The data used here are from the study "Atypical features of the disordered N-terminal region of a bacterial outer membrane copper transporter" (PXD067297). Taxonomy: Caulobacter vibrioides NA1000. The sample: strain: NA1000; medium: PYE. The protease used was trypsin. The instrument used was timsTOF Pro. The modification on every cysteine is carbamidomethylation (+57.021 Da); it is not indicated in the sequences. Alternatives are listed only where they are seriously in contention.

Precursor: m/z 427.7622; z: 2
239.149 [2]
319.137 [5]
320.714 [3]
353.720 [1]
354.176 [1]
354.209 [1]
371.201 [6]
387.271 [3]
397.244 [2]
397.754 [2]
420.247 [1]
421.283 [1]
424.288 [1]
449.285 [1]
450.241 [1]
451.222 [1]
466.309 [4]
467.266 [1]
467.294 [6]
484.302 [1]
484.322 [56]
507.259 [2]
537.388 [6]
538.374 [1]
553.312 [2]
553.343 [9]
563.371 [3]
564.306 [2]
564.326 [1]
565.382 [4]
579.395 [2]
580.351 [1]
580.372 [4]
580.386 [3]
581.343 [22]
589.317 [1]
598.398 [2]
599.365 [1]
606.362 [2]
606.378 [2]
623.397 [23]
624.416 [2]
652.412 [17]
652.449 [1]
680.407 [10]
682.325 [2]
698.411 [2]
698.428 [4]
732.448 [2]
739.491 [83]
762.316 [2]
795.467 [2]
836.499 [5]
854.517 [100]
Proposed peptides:
1) DVRPLVR | secure
Mods: none
Calculated monoisotopic mass: 853.5134 Da
Matched intensity: 81%
Cleavages seen: 6 of 6
Protein's organism: Caulobacter vibrioides
Stretches of unproven order: none
Labelled peaks:
ion	m/z
y_5^2	320.71
b_3-NH3	354.18
b_3	371.20
y_3	387.27
b_4-H2O	450.24
b_4-NH3	451.22
y_4-H2O	466.31
y_4-NH3	467.29
y_4	484.32
a_5	553.34
b_5-NH3	564.31
b_5	581.34
y_5-NH3	623.40
a_6	652.41
b_6	680.41
y_6	739.49
precursor	854.52